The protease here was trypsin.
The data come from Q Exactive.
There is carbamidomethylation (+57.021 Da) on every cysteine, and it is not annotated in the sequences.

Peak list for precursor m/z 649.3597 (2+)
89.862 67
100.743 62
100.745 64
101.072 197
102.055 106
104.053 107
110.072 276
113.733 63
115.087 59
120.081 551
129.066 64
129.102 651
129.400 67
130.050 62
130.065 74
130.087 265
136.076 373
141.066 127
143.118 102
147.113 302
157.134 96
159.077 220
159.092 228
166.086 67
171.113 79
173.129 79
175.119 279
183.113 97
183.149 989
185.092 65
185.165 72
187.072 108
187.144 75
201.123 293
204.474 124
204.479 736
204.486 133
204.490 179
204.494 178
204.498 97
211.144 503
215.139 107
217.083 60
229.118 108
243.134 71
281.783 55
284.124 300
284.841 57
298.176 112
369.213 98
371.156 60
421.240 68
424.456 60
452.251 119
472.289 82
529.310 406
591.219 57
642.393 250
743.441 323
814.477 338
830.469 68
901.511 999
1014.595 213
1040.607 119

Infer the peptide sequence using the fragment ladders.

Converting the precursor at m/z 649.3597 (2+) to neutral mass gives 1296.705 Da.

y ions in order from the C-terminus, measured from water plus a proton (19.018):
y1 175.119: +156.101 = R
y? 472.289: +297.170 = an unread stretch
y? 529.310: +57.021 = G
y? 642.393: +113.083 = L/I
y? 743.441: +101.048 = T
y? 814.477: +71.036 = A
y? 901.511: +87.034 = S
y? 1014.595: +113.084 = L/I
Gap from the last y ion to MH+: 283.12 = a gap (could be P + W, in either order)

The b ions, taken from the N-terminus, build up from a proton (1.007):
b? 187.072: +186.065 = a gap (could be W, or A + D, or E + G, in either order)
b? 284.124: +97.052 = P

Partial sequence: <186.065>PLSATLG<297.170>R. I and L are not distinguished.

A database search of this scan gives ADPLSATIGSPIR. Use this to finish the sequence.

Gap 186.065 -> AD (186.064)
Gap 297.170 -> SPI (297.169)
Calculated mass 1296.704 Da; observed 1296.705 Da.

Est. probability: 99%
What each peak is: 175.119 [y1]; 472.289 [y4]; 529.310 [y5]; 642.393 [y6]; 743.441 [y7]; 814.477 [y8]; 901.511 [y9]; 1014.595 [y10]; 187.072 [b2]; 284.124 [b3]; 159.077 [a2]; 298.176 [internal PLS]; 369.213 [internal PLSA]